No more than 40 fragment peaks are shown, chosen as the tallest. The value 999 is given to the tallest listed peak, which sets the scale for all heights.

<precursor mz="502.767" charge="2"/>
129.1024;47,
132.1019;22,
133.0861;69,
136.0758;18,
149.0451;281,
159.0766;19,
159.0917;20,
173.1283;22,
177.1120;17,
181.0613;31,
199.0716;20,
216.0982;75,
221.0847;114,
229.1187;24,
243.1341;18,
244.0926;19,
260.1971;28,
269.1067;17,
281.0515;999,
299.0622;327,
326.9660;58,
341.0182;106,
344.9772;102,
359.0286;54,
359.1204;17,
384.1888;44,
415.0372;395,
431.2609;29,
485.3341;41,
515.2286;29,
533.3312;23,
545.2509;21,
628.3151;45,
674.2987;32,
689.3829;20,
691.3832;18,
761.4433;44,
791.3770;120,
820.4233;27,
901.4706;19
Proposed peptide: NEDISVSKL [high]
Theoretical neutral mass: 1003.5186 Da; Bonds covered: 5 of 8; Protein: Folliculin-interacting protein 1 (FNIP1, Q8TF40); Residues: 67-75; Order taken from the database: N1-E2, S5-S7
Interpreted peaks: y(1) 132.1019, y(2) 260.1971, y(5) 533.3312, y(7) 761.4433, b(2) 244.0926, b(3) 359.1204, a(2) 216.0982

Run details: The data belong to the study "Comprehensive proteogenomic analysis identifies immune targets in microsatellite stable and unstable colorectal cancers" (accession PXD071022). Sample species: Homo sapiens. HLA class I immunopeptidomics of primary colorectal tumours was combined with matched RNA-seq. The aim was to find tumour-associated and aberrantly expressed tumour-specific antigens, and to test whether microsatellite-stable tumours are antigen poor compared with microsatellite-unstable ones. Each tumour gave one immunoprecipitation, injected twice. Sample conditions: material: primary tumor tissue (colon); clinical group: colorectal adenocarcinoma; extract: HLA class I peptides (W6/32 immunoprecipitation). Digestion enzyme: none used. For these measurements the instrument was Orbitrap Ascend.